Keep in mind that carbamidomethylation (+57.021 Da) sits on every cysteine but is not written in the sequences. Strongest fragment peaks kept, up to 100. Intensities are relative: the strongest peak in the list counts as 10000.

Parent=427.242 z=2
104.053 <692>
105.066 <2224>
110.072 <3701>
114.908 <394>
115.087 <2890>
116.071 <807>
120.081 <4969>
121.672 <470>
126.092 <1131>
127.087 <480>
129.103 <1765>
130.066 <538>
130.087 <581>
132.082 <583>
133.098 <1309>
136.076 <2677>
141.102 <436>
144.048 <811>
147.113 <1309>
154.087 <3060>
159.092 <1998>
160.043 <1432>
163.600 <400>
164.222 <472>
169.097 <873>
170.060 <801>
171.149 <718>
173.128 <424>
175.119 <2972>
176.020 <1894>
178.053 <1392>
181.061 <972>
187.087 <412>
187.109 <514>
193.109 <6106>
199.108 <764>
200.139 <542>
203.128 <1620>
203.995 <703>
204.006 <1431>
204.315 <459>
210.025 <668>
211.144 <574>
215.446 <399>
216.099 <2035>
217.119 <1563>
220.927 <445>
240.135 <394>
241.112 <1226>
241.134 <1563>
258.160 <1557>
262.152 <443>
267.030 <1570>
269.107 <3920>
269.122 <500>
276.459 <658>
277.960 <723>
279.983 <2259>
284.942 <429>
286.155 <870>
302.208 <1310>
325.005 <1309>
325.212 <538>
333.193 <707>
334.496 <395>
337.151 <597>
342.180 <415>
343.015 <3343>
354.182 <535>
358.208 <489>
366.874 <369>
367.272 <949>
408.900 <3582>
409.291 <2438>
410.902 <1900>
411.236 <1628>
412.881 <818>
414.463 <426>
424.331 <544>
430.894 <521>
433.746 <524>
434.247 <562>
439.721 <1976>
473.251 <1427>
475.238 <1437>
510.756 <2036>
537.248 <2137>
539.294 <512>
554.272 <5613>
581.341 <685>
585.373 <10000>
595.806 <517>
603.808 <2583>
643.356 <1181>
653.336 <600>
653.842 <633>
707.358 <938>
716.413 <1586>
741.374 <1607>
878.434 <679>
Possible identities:
* HMPLLSR [0.90]
PTMs: none | Chemical formula: C37H64N12O9S | Theoretical neutral mass: 852.4640 Da | Backbone bonds with an ion: 4 of 6 | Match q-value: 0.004 | Stretches of unproven order: P3-L5
Annotation: Imm-M at 104.053, Imm-H at 110.072, y1 at 175.119, a2 at 241.112, y2 at 262.152, b2 at 269.107, y3-NH3 at 358.208, y5 at 585.373, y6 at 716.413

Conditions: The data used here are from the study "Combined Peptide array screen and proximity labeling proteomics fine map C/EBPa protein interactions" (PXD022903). The sample derives from Homo sapiens. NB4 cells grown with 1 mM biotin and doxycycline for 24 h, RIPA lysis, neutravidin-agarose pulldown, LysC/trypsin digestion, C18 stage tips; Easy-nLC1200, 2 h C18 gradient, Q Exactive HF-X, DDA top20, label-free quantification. Experimental condition: strain: NB4; material: cells; extract: neutravidin pulldown of biotinylated proteins; method: BioID, label-free DDA, Q Exactive HF-X. Enzymatic digestion was performed using trypsin. The peptide ions were fragmented by HCD.